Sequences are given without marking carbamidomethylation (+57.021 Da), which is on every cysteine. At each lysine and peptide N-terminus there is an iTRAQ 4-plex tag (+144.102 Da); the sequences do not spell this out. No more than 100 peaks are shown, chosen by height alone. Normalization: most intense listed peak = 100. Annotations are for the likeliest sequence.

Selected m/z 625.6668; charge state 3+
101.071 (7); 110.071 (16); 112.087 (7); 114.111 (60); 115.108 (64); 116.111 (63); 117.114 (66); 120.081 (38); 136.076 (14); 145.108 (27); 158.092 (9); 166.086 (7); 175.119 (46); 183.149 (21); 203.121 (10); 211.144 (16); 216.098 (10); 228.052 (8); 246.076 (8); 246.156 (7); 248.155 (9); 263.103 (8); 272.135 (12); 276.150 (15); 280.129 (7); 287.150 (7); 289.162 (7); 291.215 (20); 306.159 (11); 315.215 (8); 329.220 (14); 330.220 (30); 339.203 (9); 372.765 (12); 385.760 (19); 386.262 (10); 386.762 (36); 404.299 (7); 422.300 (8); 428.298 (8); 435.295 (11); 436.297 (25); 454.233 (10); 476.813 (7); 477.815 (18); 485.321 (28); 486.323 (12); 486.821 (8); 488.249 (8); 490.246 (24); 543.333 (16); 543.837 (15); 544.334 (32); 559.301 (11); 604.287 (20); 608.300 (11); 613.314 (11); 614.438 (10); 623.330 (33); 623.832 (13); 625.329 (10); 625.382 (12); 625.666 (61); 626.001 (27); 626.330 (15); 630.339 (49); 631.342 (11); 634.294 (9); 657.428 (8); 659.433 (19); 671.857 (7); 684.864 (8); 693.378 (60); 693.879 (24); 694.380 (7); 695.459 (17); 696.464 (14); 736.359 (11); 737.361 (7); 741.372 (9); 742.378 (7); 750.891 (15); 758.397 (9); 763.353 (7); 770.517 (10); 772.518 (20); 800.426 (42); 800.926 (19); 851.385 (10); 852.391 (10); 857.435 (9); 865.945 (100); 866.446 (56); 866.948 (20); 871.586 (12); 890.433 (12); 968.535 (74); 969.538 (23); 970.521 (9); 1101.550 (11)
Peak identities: 175.119 is y1, 289.162 is y2, 630.339 is y5, 758.397 is y6, 968.535 is y8, 693.378 is y11++, 750.891 is y12++, 800.426 is y13++, 276.150 is b1, 490.246 is b3, 604.287 is b4, 454.233 is b6++, 559.301 is b8++, 623.330 is b9++, 671.857 is b10++, 158.092 is y1-NH3, 272.135 is y2-NH3, 613.314 is y5-NH3, 741.372 is y6-NH3, 684.864 is y11-NH3++, 890.433 is b6-NH3, 248.155 is a1, 625.666 is prec+++, 183.149 is PL-CO internal, 211.144 is PL internal, 339.203 is PLQ internal, 101.071 is immonium Q, 112.087 is immonium R-NH3, 120.081 is immonium F, 145.108 is whole tag, 114.111 is tag reporter, 115.108 is tag reporter, 116.111 is tag reporter, 117.114 is tag reporter, 623.832 is b9++ isotope, 626.001 is prec+++ isotope, 626.330 is prec+++ 2nd isotope, 631.342 is y5 isotope, 693.879 is y11++ isotope, 694.380 is y11++ 2nd isotope, 742.378 is y6-NH3 isotope, 800.926 is y13++ isotope, 969.538 is y8 isotope
Best hit: MVDNFRPLQPLMNR (99%)
Mods: only the fixed ones
Bond coverage: 10 of 13
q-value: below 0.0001

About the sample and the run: The biological material was derived from Mus musculus. Sample details: material: sperm; itraq mix: Cmtm4 knockout and wild type. Digest: trypsin. Spectra were acquired on Q Exactive.